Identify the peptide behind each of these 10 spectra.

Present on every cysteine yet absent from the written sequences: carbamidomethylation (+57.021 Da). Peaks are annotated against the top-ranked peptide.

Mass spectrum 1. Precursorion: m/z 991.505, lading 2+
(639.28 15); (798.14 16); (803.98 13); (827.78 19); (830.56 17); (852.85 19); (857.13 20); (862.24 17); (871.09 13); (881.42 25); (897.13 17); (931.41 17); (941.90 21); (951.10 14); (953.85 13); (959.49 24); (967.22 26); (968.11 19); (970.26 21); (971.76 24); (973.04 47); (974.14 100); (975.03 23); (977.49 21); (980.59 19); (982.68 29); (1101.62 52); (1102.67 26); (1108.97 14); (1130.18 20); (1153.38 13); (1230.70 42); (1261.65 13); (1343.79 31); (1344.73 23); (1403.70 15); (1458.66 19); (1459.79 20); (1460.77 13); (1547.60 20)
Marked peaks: b7 at 639.28, y7 at 830.56, b9 at 881.42, y17-H2O²⁺ at 897.13, y8 at 931.41, b10-NH3 at 977.49, precursor-H2O²⁺ at 982.68, y10 at 1101.62, y10+i at 1102.67, y11 at 1230.70, y12 at 1343.79, y12+i at 1344.73, y13 at 1458.66, y13+i at 1459.79
Leading candidate: GNAGSHDLELGTQTLEALR, 0.90

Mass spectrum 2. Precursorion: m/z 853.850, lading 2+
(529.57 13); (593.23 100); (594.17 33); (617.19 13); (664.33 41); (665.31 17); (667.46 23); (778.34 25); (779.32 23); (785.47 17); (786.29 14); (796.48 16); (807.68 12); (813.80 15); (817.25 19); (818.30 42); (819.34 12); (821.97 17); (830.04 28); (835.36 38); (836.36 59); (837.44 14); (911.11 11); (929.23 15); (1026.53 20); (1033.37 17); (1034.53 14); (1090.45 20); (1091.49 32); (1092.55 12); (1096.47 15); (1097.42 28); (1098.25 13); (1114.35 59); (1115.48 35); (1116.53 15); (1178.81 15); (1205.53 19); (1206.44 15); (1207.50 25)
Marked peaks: y5 at 593.23, y5+i at 594.17, b5 at 617.19, y6 at 664.33, y6+i at 665.31, y13²⁺ at 667.46, y7 at 778.34, y15²⁺ at 796.48, b9 at 929.23, y10 at 1033.37, y10+i at 1034.53, y11 at 1090.45, b11-H2O at 1096.47, b11-NH3 at 1097.42, b11-NH3+i at 1098.25, b11 at 1114.35, b11+i at 1115.48, y12 at 1205.53, y12+i at 1206.44
Leading candidate: DEEQDGPSANAPSSM(ox)R, 0.99

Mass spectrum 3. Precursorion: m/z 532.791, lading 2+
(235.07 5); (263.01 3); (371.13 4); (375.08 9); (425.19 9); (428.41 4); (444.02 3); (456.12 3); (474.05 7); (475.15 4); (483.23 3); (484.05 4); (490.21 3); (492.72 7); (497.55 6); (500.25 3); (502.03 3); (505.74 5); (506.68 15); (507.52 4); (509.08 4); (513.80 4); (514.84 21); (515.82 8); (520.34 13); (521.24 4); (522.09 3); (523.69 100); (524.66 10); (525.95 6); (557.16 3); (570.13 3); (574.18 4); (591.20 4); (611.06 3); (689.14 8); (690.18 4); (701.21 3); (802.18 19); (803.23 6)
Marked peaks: a2 at 235.07, b2 at 263.01, y3 at 375.08, precursor-H2O²⁺ at 523.69, y5-NH3 at 570.13, b5-NH3 at 574.18, b5 at 591.20, y6 at 701.21, y7 at 802.18, y7+i at 803.23
Leading candidate: VYTNIVNNK, 0.98

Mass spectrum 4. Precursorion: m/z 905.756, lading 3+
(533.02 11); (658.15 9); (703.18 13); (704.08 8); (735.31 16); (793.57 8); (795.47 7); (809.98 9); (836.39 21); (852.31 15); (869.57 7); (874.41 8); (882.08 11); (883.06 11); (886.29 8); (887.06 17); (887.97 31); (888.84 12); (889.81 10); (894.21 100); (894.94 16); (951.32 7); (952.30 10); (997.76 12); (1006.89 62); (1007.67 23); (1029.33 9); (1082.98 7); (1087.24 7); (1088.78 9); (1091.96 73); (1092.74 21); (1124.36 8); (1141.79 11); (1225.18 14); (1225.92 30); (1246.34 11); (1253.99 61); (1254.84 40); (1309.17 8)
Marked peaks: b6 at 533.02, y7 at 658.15, b8 at 703.18, b8+i at 704.08, y15²⁺ at 735.31, y8 at 795.47, y26³⁺ at 836.39, y9 at 852.31, y27³⁺ at 882.08, y10 at 951.32, y20-H2O²⁺ at 997.76, y20²⁺ at 1006.89, b21²⁺ at 1029.33, y22-H2O²⁺ at 1082.98, y22²⁺ at 1091.96, y23²⁺ at 1141.79, y25²⁺ at 1225.92, b13 at 1246.34, y26²⁺ at 1253.99
Leading candidate: AHGPAVGLPSEDDMGNSEVGHNALGAGR, 0.90

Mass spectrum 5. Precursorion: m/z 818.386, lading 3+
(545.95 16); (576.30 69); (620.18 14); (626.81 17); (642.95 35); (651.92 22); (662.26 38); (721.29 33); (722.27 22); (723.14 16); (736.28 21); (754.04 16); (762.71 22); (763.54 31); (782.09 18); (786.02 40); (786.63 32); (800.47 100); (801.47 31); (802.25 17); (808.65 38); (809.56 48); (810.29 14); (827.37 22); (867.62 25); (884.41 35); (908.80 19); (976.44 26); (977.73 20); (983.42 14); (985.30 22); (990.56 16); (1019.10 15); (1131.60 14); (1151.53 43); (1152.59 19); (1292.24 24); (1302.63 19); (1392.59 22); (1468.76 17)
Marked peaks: y10²⁺ at 576.30, y5 at 620.18, y11²⁺ at 626.81, b14-H2O²⁺ at 642.95, b14²⁺ at 651.92, y6 at 721.29, b16²⁺ at 736.28, b17-H2O²⁺ at 808.65, b9-NH3 at 810.29, b9 at 827.37, y19²⁺ at 976.44, y8 at 983.42, b11 at 985.30, y10 at 1151.53, y10+i at 1152.59, b14 at 1302.63, y13 at 1468.76
Leading candidate: KGTESPAGVSASETPAYVTSDNER, 0.90

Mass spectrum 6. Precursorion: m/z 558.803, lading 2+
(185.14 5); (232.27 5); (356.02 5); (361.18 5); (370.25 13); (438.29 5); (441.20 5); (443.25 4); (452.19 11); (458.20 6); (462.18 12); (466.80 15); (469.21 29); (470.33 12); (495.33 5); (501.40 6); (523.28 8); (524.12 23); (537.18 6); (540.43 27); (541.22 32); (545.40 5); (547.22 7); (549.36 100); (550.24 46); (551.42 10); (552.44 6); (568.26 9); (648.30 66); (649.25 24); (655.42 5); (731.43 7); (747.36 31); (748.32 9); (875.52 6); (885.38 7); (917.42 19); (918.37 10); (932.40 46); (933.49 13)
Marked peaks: b2 at 185.14, y2 at 232.27, y3 at 361.18, b4 at 370.25, y8²⁺ at 438.29, a5 at 441.20, b5-NH3 at 452.19, y4 at 462.18, y9²⁺ at 466.80, b5 at 469.21, b5+i at 470.33, y10²⁺ at 523.28, y5 at 549.36, b6 at 568.26, y6 at 648.30, y6+i at 649.25, b7 at 655.42, y7 at 747.36, y7+i at 748.32, y8 at 875.52, b9 at 885.38, y9 at 932.40, y9+i at 933.49
Leading candidate: AIGQVVSTEGR, 0.99

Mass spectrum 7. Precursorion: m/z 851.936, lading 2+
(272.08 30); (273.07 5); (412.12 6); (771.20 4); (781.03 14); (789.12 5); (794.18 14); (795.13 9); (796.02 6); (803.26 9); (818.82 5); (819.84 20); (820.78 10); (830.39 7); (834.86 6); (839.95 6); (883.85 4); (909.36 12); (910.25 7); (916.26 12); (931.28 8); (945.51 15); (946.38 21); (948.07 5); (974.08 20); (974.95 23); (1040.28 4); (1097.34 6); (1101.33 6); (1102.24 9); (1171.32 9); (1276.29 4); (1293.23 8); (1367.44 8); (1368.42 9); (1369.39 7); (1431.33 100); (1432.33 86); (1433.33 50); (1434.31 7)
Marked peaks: y2 at 272.08, y6 at 794.18, y6+i at 795.13, b8 at 909.36, b8+i at 910.25, y7 at 931.28, y9 at 1101.33
Leading candidate: IFVIEGLHPM(ox)YDPR, 0.90

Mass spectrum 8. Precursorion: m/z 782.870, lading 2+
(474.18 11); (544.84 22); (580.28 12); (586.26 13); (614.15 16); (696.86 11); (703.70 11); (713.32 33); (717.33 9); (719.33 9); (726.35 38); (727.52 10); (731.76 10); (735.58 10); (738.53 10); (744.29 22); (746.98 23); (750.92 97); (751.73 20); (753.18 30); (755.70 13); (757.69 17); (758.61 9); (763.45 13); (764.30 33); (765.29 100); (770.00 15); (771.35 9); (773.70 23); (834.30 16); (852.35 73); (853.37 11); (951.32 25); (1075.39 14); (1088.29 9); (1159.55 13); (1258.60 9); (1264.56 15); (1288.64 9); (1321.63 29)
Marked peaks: y4 at 474.18, y10²⁺ at 544.84, y11²⁺ at 580.28, a5 at 586.26, b5 at 614.15, b6 at 713.32, y13²⁺ at 726.35, precursor-H2O²⁺ at 773.70, y8-H2O at 834.30, y8 at 852.35, y8+i at 853.37, y9 at 951.32, y10 at 1088.29, y11 at 1159.55, y12 at 1288.64, b12 at 1321.63
Leading candidate: IYEAHVGM(ox)SSTEPK, 0.99

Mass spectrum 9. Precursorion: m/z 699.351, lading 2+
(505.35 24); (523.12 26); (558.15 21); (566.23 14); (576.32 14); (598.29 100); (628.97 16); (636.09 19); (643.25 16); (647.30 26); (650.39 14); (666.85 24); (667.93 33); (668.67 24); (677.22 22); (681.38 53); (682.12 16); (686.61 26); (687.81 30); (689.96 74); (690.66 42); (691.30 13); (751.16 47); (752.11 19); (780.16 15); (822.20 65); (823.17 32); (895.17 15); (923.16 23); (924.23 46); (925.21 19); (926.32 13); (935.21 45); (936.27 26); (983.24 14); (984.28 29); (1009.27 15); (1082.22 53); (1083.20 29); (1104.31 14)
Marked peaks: y4 at 523.12, b5-H2O at 558.15, b5 at 576.32, y10²⁺ at 598.29, y5 at 636.09, b6 at 647.30, precursor-H2O²⁺ at 689.96, y6 at 751.16, y6+i at 752.11, y7 at 822.20, y7+i at 823.17, y8 at 935.21, y8+i at 936.27, y9 at 1082.22, y9+i at 1083.20, b10 at 1104.31
Leading candidate: TTIM(ox)LADLNDFK, 0.99

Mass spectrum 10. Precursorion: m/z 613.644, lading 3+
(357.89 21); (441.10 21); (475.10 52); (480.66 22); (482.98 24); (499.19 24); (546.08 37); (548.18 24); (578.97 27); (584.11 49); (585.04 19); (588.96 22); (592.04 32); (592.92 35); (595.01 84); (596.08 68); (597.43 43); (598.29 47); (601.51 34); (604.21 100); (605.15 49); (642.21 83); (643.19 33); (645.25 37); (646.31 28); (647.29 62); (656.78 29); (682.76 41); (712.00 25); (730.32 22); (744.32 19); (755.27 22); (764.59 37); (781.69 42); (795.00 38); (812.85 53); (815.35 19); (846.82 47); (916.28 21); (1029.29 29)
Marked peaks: y5 at 475.10, y6 at 546.08, b10²⁺ at 548.18, b11²⁺ at 597.43, y7 at 645.25, b12²⁺ at 647.29, y14²⁺ at 656.78, b13²⁺ at 682.76, y15²⁺ at 730.32, y8 at 744.32, b15²⁺ at 755.27, y16²⁺ at 795.00, y9 at 815.35, b17²⁺ at 846.82
Leading candidate: SYEFPGDEVAVVAGSALK, 0.90

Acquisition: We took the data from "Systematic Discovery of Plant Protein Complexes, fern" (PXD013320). Sample from Ceratopteris richardii. The proteins underwent trypsin digestion. Spectrometer: Orbitrap Fusion. The fragment scans are low resolution (about ±0.5 m/z).